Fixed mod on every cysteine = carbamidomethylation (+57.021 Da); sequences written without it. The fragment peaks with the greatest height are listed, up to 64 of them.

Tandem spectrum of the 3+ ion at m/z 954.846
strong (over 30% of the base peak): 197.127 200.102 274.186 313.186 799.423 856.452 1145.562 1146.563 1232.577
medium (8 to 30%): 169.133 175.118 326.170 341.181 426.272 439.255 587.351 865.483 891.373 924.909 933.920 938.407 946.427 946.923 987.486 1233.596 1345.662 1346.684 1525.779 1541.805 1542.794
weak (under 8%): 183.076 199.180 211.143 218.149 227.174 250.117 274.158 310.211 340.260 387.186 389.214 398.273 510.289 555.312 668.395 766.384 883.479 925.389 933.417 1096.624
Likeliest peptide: AQLIIEGSAPVELPVLSGTMGPDVVDVR
Match confidence: 99%
PTMs: none; Chemical formula: C126H212N32O41S; Bonds covered: 16 of 27; Protein: Citrate synthase (gltA, P14165); Residues: 6-33; Residues the ladder does not order: A1-Q2, I5-E6, G7-A9, P10-L13, P14-V15, G18-T19, P22-D23
Peak identities:
274.186  y2
856.452  y8
313.186  b3
200.102  b2
799.423  y7
197.127  PV internal
1146.563  y11 isotope
1145.562  y11
1232.577  y12
169.133  PV-CO internal
426.272  b4
175.118  y1
587.351  y5
326.170  PVE internal
987.486  y9
1345.662  y13
1541.805  y15
439.255  PVEL internal
865.483  b9-H2O
883.479  b9
310.211  LPV internal
183.076  b2-NH3
398.273  a4
555.312  PVLSGT internal
199.180  LI-CO internal
668.395  b6
340.260  LII internal
227.174  LI internal
389.214  y3
211.143  LP internal
387.186  IEGS internal

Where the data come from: Species: Pseudomonas aeruginosa PAO1. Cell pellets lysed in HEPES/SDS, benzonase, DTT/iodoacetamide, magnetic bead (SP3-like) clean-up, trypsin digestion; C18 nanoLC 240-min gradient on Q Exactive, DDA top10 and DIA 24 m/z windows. Sample details: material: cells; medium: M9 minimal medium; time: 16 h (mid-log phase). The protein sample was treated with trypsin for digestion. Instrument of acquisition: Q Exactive.